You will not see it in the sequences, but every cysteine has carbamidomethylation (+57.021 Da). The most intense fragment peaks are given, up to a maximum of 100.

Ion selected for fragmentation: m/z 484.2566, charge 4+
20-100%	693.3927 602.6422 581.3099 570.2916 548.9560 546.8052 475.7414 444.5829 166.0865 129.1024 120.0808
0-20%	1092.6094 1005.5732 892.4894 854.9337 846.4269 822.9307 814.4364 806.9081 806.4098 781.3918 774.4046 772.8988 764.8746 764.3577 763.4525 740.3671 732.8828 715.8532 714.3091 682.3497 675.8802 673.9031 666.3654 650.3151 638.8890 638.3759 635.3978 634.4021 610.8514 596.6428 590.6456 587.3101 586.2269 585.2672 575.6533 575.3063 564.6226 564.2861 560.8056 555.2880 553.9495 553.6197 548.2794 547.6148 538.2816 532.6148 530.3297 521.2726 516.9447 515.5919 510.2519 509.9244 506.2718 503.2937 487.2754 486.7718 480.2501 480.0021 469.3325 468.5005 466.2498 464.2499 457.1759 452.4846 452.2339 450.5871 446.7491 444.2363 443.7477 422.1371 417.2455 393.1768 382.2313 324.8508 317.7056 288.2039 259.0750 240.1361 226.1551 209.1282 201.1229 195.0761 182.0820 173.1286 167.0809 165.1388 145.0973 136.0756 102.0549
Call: KPPM[Oxidation]DEKSLEEARKIF, probability 99%
Monoisotopic mass: 1932.9979 Da
Mass error: -0.3 ppm
Matched intensity: 49%
Observed mass: 1932.997 Da
Annotation: [(102.05, "imm E"), (120.08, "imm F"), (166.09, "y(1)"), (173.13, "int(SL-CO)"), (201.12, "int(SL)"), (209.13, "b(2)-NH3"), (226.16, "b(2)"), (317.71, "y(5)++"), (382.23, "y(6)++"), (446.75, "y(7)++"), (450.59, "y(11)+++"), (452.23, "b(4)-H2O"), (457.18, "int(PPM[Oxidation]D)"), (480.00, "prec-NH3++++"), (480.25, "prec-NH3++++ isotope"), (503.29, "y(8)++"), (509.92, "b(13)+++"), (521.27, "b(5)-CH4SO"), (546.81, "y(9)++"), (570.29, "y(14)+++"), (585.27, "b(5)"), (602.64, "y(15)+++"), (610.85, "y(10)++"), (634.40, "y(5)"), (650.32, "b(6)-CH4SO"), (666.37, "y(11)-H2O++"), (714.31, "b(6)"), (732.88, "y(12)++"), (763.45, "y(6)"), (774.40, "y(13)-CH4SO++"), (806.41, "y(13)++"), (806.91, "y(13)++ isotope"), (822.93, "y(14)-CH4SO++"), (846.43, "y(14)-NH3++"), (854.93, "y(14)++"), (892.49, "y(7)"), (1005.57, "y(8)"), (1092.61, "y(9)")]

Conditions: The material is from Homo sapiens. The peptide ions were fragmented by HCD.